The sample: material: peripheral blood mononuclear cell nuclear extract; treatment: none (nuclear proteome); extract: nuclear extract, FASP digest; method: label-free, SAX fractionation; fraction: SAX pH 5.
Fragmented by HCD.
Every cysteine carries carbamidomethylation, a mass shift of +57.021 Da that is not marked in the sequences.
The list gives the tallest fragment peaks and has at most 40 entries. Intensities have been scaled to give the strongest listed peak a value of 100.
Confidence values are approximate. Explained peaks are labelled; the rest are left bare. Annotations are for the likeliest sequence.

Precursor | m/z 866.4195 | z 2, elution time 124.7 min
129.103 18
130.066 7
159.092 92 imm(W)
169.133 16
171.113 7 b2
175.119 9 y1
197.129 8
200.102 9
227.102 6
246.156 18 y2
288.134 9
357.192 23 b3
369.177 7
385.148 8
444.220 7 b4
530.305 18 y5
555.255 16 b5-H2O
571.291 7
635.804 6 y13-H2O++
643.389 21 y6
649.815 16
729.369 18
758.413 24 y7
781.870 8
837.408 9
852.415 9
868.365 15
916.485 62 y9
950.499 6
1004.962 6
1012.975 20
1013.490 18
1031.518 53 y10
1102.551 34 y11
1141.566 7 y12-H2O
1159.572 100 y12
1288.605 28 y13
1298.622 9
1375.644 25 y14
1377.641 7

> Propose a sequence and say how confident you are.
- GIWSEGADGTDINAVAR - 99%